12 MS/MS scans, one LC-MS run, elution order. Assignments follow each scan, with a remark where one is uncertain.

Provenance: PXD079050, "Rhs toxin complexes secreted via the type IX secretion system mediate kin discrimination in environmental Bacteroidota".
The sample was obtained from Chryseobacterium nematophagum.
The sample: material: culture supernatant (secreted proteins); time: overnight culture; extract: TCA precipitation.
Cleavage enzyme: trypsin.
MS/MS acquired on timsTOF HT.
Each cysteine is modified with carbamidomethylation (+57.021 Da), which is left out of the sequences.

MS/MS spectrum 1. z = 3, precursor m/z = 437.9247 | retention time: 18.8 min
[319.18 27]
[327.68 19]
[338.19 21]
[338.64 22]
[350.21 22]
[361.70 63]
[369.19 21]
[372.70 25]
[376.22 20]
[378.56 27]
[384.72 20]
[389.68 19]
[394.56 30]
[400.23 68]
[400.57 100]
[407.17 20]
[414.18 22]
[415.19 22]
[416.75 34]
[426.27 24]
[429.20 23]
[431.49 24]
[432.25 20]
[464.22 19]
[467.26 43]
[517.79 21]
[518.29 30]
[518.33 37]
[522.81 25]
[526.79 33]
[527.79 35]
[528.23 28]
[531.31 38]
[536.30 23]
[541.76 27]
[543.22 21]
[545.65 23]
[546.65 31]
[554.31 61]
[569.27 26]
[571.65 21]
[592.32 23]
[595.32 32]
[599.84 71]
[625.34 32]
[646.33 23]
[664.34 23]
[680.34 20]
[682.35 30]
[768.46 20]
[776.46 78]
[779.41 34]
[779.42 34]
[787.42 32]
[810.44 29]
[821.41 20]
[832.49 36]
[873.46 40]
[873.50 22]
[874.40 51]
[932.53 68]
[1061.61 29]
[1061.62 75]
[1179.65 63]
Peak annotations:
400.23	y_10 3+
400.57	y_10 3+ M+1
416.75	y_7 2+
432.25	precursor-NH3 3+
467.26	y_8 2+
531.31	y_9 2+
595.32	b_5
599.84	y_10 2+
664.34	b_6-H2O
682.35	b_6
832.49	y_7
1061.62	y_9
Assignment: IHKTDSIKLEK, probability 0.98

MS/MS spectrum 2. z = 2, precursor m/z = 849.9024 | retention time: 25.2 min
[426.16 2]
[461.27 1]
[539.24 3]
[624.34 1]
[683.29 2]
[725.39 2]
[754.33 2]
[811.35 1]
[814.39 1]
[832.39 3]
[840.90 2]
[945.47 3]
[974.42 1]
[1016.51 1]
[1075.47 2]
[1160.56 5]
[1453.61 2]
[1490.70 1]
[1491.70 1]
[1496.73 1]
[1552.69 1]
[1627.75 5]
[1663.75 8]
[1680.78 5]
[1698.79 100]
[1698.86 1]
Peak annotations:
840.90	precursor-H2O 2+
1496.73	y_13
1552.69	b_14
Assignment: TTTQFDTNASEIDKK, probability 0.60; alternatively SHAIQMDYEYKGEK, probability 0.15

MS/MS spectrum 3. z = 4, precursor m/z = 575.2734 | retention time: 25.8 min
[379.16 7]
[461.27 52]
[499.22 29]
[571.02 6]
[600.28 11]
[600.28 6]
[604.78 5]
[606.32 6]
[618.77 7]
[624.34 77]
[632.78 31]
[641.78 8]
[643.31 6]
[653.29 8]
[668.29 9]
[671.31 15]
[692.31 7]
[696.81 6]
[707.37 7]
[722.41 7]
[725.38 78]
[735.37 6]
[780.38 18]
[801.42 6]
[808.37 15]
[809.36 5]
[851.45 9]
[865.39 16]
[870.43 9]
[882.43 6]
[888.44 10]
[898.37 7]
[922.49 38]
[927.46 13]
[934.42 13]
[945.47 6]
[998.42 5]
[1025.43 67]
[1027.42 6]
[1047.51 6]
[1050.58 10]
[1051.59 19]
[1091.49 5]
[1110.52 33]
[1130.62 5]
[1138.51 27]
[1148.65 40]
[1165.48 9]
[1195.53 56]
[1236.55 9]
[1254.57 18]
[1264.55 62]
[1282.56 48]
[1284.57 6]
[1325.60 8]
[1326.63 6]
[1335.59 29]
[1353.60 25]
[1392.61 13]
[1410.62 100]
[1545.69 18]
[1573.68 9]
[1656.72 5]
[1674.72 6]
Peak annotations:
379.16	int YSQ
461.27	y_4
571.02	precursor-NH3 4+
600.28	b_6
606.32	y_5-H2O
624.34	y_5
632.78	b_13-H2O 2+
641.78	b_13 2+
643.31	a_7
653.29	b_7-H2O
668.29	b_14-H2O 2+
671.31	b_7
696.81	b_15-H2O 2+
707.37	y_6-H2O
725.38	y_6
780.38	a_8
808.37	b_8
865.39	b_9
870.43	y_7-H2O
888.44	y_7
927.46	y_8-H2O
945.47	y_8
1025.43	b_10
1091.49	y_21-NH3 2+
1110.52	a_11
1138.51	b_11
1195.53	b_12
1254.57	a_13
1264.55	b_13-H2O
1282.56	b_13
1325.60	a_14
1335.59	b_14-H2O
1353.60	b_14
1392.61	b_15-H2O
1410.62	b_15
1545.69	a_16
1573.68	b_16
1656.72	b_17-H2O
1674.72	b_17
Assignment: VGGDRDAHGCIGSAGYTYSQVK, probability 0.99

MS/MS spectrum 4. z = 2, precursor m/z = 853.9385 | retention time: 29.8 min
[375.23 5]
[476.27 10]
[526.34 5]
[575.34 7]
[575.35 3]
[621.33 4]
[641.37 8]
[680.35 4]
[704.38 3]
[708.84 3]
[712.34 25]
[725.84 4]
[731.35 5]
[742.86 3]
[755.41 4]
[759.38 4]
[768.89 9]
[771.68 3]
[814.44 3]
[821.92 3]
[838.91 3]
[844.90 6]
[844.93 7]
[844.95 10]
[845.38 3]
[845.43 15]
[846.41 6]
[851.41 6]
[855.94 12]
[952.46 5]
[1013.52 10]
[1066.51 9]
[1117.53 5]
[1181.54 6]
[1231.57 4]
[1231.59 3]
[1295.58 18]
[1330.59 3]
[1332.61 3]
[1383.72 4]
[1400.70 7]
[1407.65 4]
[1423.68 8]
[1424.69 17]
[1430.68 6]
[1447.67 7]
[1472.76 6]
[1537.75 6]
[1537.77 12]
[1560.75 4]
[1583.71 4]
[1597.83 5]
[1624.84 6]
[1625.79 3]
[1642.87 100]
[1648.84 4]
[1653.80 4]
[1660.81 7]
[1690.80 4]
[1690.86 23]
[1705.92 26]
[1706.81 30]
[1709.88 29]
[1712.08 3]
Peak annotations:
375.23	y_3
476.27	y_4
526.34	b_5
575.34	y_5
641.37	b_6
704.38	y_6
712.34	y_12 2+
755.41	b_7
768.89	y_13 2+
844.93	precursor-H2O 2+
845.43	precursor-NH3 2+
851.41	y_7
952.46	y_8
1066.51	y_9
1181.54	y_10
1231.59	b_11
1295.58	y_11
1423.68	y_12
1447.67	b_13
1472.76	y_13-CH4SO
1560.75	b_14
Assignment: GLIKNDNTM[Oxidation]EVTDLK, probability 0.99

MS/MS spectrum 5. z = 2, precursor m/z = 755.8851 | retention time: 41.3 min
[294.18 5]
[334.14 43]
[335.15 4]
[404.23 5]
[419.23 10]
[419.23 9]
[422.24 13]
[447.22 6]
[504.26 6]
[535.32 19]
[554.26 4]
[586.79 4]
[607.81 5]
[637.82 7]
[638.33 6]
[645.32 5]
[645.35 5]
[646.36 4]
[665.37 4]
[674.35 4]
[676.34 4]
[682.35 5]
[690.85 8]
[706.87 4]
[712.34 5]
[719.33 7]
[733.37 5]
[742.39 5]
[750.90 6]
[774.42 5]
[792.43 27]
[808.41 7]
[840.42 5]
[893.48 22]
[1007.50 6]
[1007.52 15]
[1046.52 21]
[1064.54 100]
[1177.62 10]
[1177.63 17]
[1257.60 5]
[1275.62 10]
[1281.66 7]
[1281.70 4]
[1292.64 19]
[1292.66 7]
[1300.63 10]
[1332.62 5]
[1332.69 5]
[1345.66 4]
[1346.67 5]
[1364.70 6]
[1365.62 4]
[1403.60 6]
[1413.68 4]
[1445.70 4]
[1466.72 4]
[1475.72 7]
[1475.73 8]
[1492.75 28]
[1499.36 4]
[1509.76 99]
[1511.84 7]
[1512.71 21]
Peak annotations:
294.18	y_2
334.14	b_3
404.23	y_3-H2O
419.23	a_4
422.24	y_3
447.22	b_4
504.26	y_8 2+
535.32	y_4
637.82	y_11-H2O 2+
646.36	y_5-H2O
682.35	y_12 2+
719.33	b_7
774.42	y_6-H2O
792.43	y_6
893.48	y_7
1007.52	y_8
1046.52	y_9-H2O
1064.54	y_9
1177.62	y_10
1275.62	y_11-NH3
1292.64	y_11
1345.66	y_12-H2O
1346.67	y_12-NH3
Assignment: FADIGNTQELQFK, probability 0.99

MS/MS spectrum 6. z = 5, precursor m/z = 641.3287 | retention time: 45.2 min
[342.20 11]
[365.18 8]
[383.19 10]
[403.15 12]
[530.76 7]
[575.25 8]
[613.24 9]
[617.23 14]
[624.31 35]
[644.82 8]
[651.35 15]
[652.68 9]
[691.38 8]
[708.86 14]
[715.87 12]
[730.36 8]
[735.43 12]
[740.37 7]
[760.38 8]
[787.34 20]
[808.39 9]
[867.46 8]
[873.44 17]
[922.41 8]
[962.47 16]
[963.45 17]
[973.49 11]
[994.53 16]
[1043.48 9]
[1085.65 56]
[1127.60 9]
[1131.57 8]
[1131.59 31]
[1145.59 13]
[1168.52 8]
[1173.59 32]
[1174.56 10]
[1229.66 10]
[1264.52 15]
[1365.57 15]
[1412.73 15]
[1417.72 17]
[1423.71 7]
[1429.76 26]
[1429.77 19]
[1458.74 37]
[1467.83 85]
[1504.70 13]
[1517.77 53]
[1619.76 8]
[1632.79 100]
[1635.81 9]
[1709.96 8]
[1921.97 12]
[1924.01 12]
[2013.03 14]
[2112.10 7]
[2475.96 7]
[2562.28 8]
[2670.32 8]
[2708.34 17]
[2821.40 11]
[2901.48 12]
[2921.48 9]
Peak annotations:
365.18	b_4-NH3
403.15	int DTDA
624.31	b_12 2+
651.35	y_11 2+
652.68	y_17 3+
708.86	y_12 2+
808.39	y_14-NH3 2+
873.44	y_15 2+
973.49	y_26 3+
994.53	y_8
1131.57	y_9
1173.59	y_21-NH3 2+
1517.77	y_13
1632.79	y_14
2013.03	y_18
2112.10	y_19
2708.34	y_24
2821.40	y_25
Assignment: IGNPLDETNHVGPLIDTDAVHQYEEAVKK, probability 0.90

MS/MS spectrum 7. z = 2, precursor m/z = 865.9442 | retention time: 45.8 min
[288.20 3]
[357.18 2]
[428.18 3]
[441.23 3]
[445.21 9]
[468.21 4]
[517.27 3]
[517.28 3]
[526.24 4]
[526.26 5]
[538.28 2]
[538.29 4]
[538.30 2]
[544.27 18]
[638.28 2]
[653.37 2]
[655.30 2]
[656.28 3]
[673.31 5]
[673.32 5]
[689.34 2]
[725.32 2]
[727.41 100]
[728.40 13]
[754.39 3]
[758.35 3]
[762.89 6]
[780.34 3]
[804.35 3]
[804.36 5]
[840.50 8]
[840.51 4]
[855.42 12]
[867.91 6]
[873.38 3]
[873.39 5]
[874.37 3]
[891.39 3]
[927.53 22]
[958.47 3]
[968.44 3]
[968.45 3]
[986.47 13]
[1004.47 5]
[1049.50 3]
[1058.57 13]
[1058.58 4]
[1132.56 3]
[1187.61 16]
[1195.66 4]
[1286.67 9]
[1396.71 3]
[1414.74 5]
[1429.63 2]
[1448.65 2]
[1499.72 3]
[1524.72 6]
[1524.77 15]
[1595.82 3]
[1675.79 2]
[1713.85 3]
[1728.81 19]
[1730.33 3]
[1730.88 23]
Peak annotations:
288.20	y_2
357.18	int QVE
428.18	b_4-NH3
445.21	b_4
517.28	y_4
526.26	b_5-H2O
544.27	b_5
655.30	b_6-H2O
656.28	b_6-NH3
673.31	b_6
727.41	y_6
762.89	y_13-H2O 2+
804.35	b_7
840.50	y_7
873.38	b_8-H2O
874.37	b_8-NH3
891.39	b_8
927.53	y_8
986.47	b_9-H2O
1004.47	b_9
1058.57	y_9
1187.61	y_10
1286.67	y_11
1396.71	y_12-H2O
1414.74	y_12
1524.77	y_13-H2O
1730.88	precursor
Assignment: TSQQVEMSIPINDLR, probability 0.99

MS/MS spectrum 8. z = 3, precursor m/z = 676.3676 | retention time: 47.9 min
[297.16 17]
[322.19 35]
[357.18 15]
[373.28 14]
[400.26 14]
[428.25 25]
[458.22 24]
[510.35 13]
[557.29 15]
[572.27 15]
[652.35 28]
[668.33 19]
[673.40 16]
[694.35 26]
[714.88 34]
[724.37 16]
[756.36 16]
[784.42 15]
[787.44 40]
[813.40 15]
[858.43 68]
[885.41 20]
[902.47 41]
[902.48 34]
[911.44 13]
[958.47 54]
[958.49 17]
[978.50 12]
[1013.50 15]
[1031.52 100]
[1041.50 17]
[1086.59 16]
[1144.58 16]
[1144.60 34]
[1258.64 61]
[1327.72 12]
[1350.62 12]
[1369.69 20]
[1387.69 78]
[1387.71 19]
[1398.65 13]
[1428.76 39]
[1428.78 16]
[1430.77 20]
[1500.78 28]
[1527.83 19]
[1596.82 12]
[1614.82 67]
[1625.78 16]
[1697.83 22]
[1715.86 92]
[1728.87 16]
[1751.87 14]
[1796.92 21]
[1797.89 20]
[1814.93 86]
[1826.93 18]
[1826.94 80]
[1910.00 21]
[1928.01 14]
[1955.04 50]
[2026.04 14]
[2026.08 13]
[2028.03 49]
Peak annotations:
357.18	int NIE
373.28	y_3
428.25	int IVTN
458.22	int TNIE
510.35	y_4
673.40	y_5
694.35	y_11 2+
787.44	y_6
858.43	y_14 2+
902.47	y_7
1013.50	y_8-H2O
1031.52	y_8
1144.60	y_9
1258.64	y_10
1369.69	y_11-H2O
1387.69	y_11
1500.78	y_12
1596.82	y_13-H2O
1614.82	y_13
1697.83	y_14-H2O
1715.86	y_14
1796.92	y_15-H2O
1797.89	y_15-NH3
1814.93	y_15
1910.00	y_16-H2O
1928.01	y_16
Assignment: VIVTNIENIEDNYHLLK, probability 0.99

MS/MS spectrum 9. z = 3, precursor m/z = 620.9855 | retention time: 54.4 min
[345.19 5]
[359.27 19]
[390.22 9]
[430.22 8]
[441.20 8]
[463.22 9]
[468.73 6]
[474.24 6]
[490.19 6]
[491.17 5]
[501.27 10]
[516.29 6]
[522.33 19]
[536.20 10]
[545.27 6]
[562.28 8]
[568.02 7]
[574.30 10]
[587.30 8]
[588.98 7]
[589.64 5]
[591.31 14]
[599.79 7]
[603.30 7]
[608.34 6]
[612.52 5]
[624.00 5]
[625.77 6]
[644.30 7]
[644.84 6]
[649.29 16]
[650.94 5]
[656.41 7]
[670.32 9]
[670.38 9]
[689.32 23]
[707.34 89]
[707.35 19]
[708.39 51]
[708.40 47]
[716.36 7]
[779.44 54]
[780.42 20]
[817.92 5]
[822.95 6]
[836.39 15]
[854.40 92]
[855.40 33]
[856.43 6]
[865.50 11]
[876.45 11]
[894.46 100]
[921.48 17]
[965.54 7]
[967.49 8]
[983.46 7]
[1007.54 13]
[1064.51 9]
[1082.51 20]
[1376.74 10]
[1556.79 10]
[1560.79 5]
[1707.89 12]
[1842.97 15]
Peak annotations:
359.27	y_3
390.22	y_7 2+
463.22	int GEYL
474.24	b_4-NH3
522.33	y_4
574.30	b_5-H2O
670.32	b_12 2+
707.34	b_6
708.39	y_6
779.44	y_7
836.39	b_7-H2O
854.40	b_7
876.45	y_8-H2O
894.46	y_8
967.49	b_8
1007.54	y_9
1064.51	b_9-H2O
1082.51	b_9
Assignment: KNTFTDFIDAGEYLVK, probability 0.90

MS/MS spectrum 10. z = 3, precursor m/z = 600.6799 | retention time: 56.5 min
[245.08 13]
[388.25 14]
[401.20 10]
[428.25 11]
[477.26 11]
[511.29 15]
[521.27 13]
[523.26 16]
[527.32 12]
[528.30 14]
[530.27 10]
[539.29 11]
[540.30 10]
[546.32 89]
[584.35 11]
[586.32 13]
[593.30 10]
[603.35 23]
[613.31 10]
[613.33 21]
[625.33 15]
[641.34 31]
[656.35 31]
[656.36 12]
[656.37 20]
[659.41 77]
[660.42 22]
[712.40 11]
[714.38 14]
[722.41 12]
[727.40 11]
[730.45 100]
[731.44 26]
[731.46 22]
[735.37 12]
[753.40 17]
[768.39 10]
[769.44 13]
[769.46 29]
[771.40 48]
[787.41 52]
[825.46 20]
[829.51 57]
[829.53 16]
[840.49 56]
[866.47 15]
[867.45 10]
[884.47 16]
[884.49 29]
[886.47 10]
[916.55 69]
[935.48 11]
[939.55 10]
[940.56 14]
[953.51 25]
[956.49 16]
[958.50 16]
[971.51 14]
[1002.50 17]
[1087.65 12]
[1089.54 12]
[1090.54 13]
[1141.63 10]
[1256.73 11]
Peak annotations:
388.25	y_4
511.29	b_6-H2O
546.32	y_6
586.32	b_7
659.41	y_7
714.38	b_8
730.45	y_8
753.40	b_9-H2O
771.40	b_9
829.51	y_9
866.47	b_10-H2O
867.45	b_10-NH3
884.49	b_10
916.55	y_10
953.51	b_11-H2O
971.51	b_11
1141.63	b_13
Assignment: IASGSLGQGLSVALGTALGK, probability 0.90

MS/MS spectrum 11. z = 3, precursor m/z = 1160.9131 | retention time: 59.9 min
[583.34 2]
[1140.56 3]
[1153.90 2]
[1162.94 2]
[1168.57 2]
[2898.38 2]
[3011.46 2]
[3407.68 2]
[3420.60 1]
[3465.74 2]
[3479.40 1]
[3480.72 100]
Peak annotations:
583.34	b_6
1140.56	y_10
2898.38	y_27
3011.46	y_28
3480.72	precursor
Assignment: IEAGVINTGDPVDIVGM[Oxidation]GDEKLTSTITGVEMFR, probability 0.55

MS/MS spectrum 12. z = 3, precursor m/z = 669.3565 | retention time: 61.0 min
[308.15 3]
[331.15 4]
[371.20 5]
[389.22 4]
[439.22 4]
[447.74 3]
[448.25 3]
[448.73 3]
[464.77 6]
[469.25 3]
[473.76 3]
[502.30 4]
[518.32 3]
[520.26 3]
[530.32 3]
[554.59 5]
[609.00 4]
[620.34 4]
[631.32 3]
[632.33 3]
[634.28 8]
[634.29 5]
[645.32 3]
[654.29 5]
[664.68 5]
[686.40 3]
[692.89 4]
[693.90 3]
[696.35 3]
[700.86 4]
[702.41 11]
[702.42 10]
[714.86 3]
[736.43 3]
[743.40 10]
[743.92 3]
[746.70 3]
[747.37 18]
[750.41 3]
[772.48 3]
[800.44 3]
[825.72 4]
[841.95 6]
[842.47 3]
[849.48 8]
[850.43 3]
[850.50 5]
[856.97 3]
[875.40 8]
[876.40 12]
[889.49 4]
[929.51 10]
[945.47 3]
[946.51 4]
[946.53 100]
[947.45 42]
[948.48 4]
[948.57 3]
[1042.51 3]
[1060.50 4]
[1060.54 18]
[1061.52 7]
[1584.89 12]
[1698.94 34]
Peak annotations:
389.22	y_3
464.77	y_8-H2O 2+
502.30	y_4
530.32	y_9 2+
634.28	b_5
696.35	b_12 2+
702.41	y_6
743.92	y_13 2+
747.37	b_6
800.44	b_14-H2O 2+
849.48	y_7
876.40	b_7
929.51	y_8-NH3
946.53	y_8
947.45	b_8
1042.51	b_9-H2O
1060.54	b_9
Assignment: KEDFNLEALPFSLLQNK, probability 0.99